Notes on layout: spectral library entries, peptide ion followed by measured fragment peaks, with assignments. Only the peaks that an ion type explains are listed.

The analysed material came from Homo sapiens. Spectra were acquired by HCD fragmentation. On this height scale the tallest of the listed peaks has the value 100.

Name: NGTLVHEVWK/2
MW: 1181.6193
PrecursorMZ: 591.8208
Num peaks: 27
110.07 11 imm. H
129.10 37 y1-H2O
130.09 34 y1-NH3
144.08 11 a2
147.11 46 y1
159.09 19 imm. W
172.07 31 b2
255.11 44 b3-H2O
267.11 13 int. HE
273.12 34 b3
333.19 40 y2
366.18 47 int. VHE
368.20 17 b4-H2O
369.18 11 b4-NH3
432.26 15 y3
465.25 12 int. VHEV
506.29 13 y8++
525.80 11 y9-H2O++
561.31 17 y4
582.81 11 precursor-H2O++
583.31 55 precursor-NH3++
698.36 100 y5
751.38 14 b7
797.43 85 y6
850.45 12 b8
910.51 56 y7
1011.55 11 y8
Probability: 99%

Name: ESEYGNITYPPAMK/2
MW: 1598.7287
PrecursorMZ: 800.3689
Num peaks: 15
266.15 7 int. PPA
278.15 6 y2
293.11 4 int. EY
328.11 8 b3-H2O
335.13 6 int. YGN
346.12 4 b3
349.19 4 y3
397.19 8 int. PPAM
446.24 16 y4
491.17 3 b4-H2O
543.29 100 y5
706.36 12 y6
807.41 15 y7
920.49 5 y8
1091.56 7 y10
Probability: 99%

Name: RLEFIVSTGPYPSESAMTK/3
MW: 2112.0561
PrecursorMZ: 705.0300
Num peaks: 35
127.09 4 b2-NH3++
136.08 6 imm. Y
155.08 8 int. GP
233.13 26 int. PY-CO
248.16 4 y2
261.12 9 int. PY
318.15 4 int. GPY
379.73 7 b6++
399.24 5 b3
425.70 20 y8++
493.28 6 b9-H2O++
537.27 7 y5
546.31 16 b4
555.76 6 y10++
603.25 4 int. PSESAM
631.40 9 a5
659.39 51 b5
666.31 6 y6
730.46 8 a6
753.35 13 y7
758.46 34 b6
827.48 10 b7-H2O
832.39 6 y8-H2O
845.49 11 b7
850.40 100 y8
918.55 8 a8
928.53 4 b8-H2O
946.54 11 b8
975.57 6 a9
1003.56 39 b9
1013.47 11 y9
1110.52 24 y10
1167.54 10 y11
1235.68 4 a11
1263.68 8 b11
Probability: 99%

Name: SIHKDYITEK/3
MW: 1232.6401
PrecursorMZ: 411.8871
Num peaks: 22
110.07 29 imm. H
129.10 33 y1-H2O
130.09 17 y1-NH3
136.08 34 imm. Y
147.11 26 y1
173.13 100 a2
201.12 8 b2
258.14 11 y2-H2O
266.16 9 int. HK
276.15 8 y2
338.18 6 b3
345.18 7 y8+++
377.20 42 y3
381.19 6 int. HKD
490.29 13 y4
508.26 9 y8-H2O++
517.27 76 y8++
544.25 6 int. HKDY
653.35 6 y5
744.37 7 b6
768.38 16 y6
896.46 14 y7
Probability: 99%

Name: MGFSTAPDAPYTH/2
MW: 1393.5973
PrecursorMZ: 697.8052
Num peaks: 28
120.08 47 imm. F
156.08 18 y1
189.07 18 b2
205.10 5 int. GF
235.11 5 int. FS
239.12 5 y2-H2O
257.13 18 y2
284.13 9 int. APD
292.13 7 int. GFS
336.14 19 b3
344.16 6 int. PYT-H2O
362.17 9 int. PYT
400.68 9 y7++
405.16 5 b4-H2O
423.17 5 b4
499.23 5 y4-H2O
517.24 57 y4
544.24 6 int. PDAPY
570.27 5 y5-H2O
577.25 7 b6-H2O
588.28 47 y5
645.29 11 int. PDAPYT
703.31 7 y6
782.35 7 y7-H2O
800.36 100 y7
871.40 27 y8
972.45 15 y9
1059.48 19 y10
Probability: 99%

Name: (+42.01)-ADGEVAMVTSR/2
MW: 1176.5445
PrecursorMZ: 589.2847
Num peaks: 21
114.06 5 b1
173.06 4 int. DG
175.12 9 y1
187.07 17 int. GE
201.13 28 int. VT
229.08 17 b2
262.15 6 y2
284.09 4 int. DGE-H2O
286.11 43 b3
302.10 36 int. DGE
346.18 5 y3-NH3
363.20 28 y3
415.15 41 b4
445.24 6 y4-NH3
462.27 16 y4
514.22 18 b5
585.25 17 b6
593.31 46 y5
664.35 100 y6
763.42 79 y7
949.48 7 y9
Probability: 99%